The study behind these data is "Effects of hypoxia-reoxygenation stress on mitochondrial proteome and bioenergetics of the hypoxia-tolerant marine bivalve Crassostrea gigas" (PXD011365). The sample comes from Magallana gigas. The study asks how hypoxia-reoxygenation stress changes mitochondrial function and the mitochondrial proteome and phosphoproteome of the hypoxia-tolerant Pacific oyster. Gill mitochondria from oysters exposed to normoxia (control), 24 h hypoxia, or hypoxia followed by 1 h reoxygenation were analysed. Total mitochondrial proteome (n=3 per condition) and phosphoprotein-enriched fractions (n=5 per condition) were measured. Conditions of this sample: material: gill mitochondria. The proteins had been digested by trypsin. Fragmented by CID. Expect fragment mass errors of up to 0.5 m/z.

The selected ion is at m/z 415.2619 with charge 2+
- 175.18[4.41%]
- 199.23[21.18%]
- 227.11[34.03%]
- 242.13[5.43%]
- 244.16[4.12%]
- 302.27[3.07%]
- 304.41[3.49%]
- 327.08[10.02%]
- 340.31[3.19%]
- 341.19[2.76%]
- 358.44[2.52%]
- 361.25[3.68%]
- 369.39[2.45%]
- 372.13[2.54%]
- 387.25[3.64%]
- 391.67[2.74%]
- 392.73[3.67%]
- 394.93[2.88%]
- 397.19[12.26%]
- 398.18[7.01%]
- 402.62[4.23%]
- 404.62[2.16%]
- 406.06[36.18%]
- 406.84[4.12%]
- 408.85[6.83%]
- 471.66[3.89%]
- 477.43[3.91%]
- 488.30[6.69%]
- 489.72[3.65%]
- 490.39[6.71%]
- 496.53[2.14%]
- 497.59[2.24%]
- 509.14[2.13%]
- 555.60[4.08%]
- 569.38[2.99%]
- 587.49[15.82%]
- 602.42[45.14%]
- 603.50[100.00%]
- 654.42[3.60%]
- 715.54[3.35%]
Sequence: IIIESVR, 95%
Mods: none
Formula: C37H68N10O11
Calculated monoisotopic mass: 828.5069 Da
Share of listed intensity explained: 53%
Bonds covered: 4 of 6
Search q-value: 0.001
Measured neutral mass: 828.509 Da
Stretches of unproven order: S5-V6
Fragment matches: 175.18 y1 +R, 361.25 y3 +SV, 490.39 y4 +E, 603.50 y5 +I, 227.11 b2 +II, 340.31 b3 +I, 199.23 a2, 406.06 precursor-18^2